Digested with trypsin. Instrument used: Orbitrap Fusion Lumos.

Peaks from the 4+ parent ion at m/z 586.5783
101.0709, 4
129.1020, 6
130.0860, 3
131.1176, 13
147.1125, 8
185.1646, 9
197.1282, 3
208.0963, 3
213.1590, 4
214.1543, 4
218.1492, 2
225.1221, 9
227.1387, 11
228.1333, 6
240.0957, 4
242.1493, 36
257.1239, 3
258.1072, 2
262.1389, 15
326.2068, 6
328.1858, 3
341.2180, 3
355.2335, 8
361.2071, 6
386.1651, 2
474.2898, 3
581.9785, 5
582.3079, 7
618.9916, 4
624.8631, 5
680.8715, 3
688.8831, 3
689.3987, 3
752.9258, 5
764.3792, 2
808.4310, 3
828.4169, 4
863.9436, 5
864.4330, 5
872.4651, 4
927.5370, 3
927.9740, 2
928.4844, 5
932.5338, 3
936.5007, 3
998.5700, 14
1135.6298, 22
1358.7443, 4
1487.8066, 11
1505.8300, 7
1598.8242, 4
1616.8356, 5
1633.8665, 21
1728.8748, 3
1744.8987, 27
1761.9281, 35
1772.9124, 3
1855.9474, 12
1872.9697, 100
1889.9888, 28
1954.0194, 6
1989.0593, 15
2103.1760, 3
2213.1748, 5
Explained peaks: y1 = 147.1125 | y2 = 218.1492 | y9 = 927.5370 | y10 = 998.5700 | y11 = 1135.6298 | y12++ = 624.8631 | y13++ = 688.8831 | y14++ = 752.9258 | y15 = 1633.8665 | y16 = 1761.9281 | y17 = 1889.9888 | y18 = 1989.0593 | b2 = 242.1493 | b3 = 355.2335 | y1-H2O = 129.1020 | y1-NH3 = 130.0860 | y14-NH3 = 1487.8066 | y15-NH3 = 1616.8356 | y15-H2O++ = 808.4310 | y16-NH3 = 1744.8987 | y16-H2O++ = 872.4651 | y17-NH3 = 1872.9697 | y17-H2O++ = 936.5007 | y20-NH3 = 2213.1748 | b2-NH3 = 225.1221 | a2 = 214.1543 | int. IV-CO = 185.1646 | int. IV = 213.1590 | int. VQ = 228.1333 | int. QE-H2O = 240.0957 | int. QQ = 257.1239 | int. QE = 258.1072 | int. QIV = 341.2180 | int. QQE = 386.1651 | Q immonium = 101.0709
Hits: {"LQIVQQEQQLHASNRPALAAK": "firm"}
Modifications: none
Chemical formula: C101H171N33O31
Theoretical neutral mass: 2342.2819 Da
Error: +0.9 ppm
Bonds covered: 13 of 20
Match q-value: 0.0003